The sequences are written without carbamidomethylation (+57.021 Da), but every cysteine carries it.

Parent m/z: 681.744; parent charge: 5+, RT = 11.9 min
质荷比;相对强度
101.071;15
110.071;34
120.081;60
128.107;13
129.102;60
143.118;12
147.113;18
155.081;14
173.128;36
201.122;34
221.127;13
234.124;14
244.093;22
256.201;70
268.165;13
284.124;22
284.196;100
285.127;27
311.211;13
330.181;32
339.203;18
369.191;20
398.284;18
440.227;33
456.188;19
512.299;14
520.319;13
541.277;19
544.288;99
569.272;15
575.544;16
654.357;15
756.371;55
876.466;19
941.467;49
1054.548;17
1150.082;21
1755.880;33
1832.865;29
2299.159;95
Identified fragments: 101.071 imm(Q) | 110.071 imm(H) | 120.081 imm(F) | 129.102 y1-18 | 147.113 y1 | 155.081 int. PG | 173.128 a2 | 201.122 b2 | 244.093 int. DQ | 268.165 int. PGL | 330.181 b3-18 | 339.203 int. PGLA | 544.288 y4 | 756.371 y6 | 1150.082 y20^2 | 1832.865 y15 | 2299.159 y20
Sequence: VTFSLLDQSDPGLAKPQHVTETFHPDPNWK
Conf.: 60%

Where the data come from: The sample: material: cells. Proteins were subjected to digestion with trypsin. What were the spectra measured on? Orbitrap Fusion Lumos.